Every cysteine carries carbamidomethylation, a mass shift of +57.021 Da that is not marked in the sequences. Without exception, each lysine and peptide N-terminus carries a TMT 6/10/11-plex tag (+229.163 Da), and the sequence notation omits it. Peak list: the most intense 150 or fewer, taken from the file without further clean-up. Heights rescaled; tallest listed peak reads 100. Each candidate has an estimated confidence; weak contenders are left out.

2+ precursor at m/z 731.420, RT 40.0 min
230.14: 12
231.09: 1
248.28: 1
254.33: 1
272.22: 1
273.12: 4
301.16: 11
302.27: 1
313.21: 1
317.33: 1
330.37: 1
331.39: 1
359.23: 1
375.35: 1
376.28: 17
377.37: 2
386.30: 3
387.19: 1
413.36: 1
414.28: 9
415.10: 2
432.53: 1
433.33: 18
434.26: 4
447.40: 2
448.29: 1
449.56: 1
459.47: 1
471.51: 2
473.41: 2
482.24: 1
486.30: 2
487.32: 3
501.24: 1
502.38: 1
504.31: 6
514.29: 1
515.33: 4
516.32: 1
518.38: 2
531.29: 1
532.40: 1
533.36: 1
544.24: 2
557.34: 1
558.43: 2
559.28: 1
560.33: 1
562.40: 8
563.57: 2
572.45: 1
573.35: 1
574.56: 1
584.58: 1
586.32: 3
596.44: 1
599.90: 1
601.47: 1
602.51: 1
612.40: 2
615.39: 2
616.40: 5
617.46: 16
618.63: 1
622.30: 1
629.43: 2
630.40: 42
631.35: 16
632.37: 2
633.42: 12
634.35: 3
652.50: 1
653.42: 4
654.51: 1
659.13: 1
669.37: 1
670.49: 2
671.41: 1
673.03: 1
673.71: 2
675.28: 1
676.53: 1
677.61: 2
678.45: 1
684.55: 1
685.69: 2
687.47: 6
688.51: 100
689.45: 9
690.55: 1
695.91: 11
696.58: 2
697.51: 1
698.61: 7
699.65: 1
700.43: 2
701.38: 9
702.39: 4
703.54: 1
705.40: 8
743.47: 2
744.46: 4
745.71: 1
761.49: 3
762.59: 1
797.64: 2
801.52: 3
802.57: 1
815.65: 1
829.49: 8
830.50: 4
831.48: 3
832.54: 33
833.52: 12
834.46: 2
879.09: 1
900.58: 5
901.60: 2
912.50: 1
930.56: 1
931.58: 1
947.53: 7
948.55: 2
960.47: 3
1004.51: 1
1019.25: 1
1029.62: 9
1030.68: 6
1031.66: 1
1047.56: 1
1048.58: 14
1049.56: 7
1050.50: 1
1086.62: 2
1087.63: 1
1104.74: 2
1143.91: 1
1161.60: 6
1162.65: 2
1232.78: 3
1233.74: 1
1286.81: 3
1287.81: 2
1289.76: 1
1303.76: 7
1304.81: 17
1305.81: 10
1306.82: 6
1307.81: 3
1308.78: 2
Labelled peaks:
- 376.28: y1
- 433.33: y2
- 562.40: y3
- 633.42: y4
- 761.49: y5
- 832.54: y6
- 947.53: y7
- 1048.58: y8
- 1161.60: y9
- 301.16: b1
- 414.28: b2
- 515.33: b3
- 630.40: b4
- 701.38: b5
- 829.49: b6
- 900.58: b7
- 1029.62: b8
- 616.40: y4-NH3
- 743.47: y5-H2O
- 744.46: y5-NH3
- 386.30: a2
- 487.32: a3
- 801.52: a6
- 377.37: y1 13C
- 415.10: b2 13C
- 434.26: y2 13C
- 516.32: b3 13C
- 563.57: y3 13C
- 631.35: b4 13C
- 634.35: y4 13C
- 702.39: b5 13C
- 762.59: y5 13C
- 830.50: b6 13C
- 833.52: y6 13C
- 901.60: b7 13C
- 948.55: y7 13C
- 1049.56: y8 13C
- 1162.65: y9 13C
Best hit: AITDAQAEGK
ID confidence: 0.99
PTMs: only the fixed ones
Molecular formula: C57[13C]8H110N14[15N]2O21
Intensity explained: 46%
Bonds covered: 9 of 9
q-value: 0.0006
Order not fixed by the main ion series: none

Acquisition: Sample: Pelagomonas calceolata. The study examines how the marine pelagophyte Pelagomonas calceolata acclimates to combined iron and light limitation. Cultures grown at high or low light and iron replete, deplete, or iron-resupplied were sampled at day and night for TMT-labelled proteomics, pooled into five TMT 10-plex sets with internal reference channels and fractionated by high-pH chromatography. Recorded for this sample: strain: CCMP1756; material: cells; medium: Aquil synthetic seawater; mixed conditions: iron replete, deplete and resupply at high and low light, day and night, plus pooled reference; fraction: 4. The digestion used trypsin. Fragmentation: CID; instrument: LTQ Orbitrap Velos. Fragment masses are of low resolution, good to about 0.5 m/z.